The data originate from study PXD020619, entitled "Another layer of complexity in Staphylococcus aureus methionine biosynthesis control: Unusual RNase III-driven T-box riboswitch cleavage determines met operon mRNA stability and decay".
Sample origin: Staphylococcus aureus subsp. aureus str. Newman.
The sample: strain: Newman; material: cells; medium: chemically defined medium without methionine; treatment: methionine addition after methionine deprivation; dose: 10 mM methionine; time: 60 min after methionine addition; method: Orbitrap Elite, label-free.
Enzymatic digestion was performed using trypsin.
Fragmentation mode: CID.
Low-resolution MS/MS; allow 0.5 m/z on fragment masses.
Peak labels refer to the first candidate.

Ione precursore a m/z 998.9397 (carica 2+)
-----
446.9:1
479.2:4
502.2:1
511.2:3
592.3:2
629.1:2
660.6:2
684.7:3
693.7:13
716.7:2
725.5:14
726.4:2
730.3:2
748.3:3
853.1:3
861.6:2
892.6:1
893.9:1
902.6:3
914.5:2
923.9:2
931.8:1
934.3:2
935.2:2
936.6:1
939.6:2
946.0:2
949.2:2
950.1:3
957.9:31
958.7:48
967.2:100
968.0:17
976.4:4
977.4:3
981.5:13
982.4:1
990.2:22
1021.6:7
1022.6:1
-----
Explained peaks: 1021.6 (y8) | 725.5 (y12^2+) | 748.3 (b7) | 861.6 (b8) | 976.4 (b9) | 990.2 (prec-H2O^2+) | 1022.6 (y8 M+1)
Leading candidate: EVFGDEAIDENGEM[Oxidation]NRR (confidence 99%)
PTMs: oxidation on M14; Calculated mass: 1995.8592 Da; Matched intensity: 16%; Source protein: Dephospho-CoA kinase (coaE, P63830); Position in protein: 52-68; Observed mass: 1995.865 Da; Residues whose order the peaks leave open: E1-D5, E6-A7, E10-R17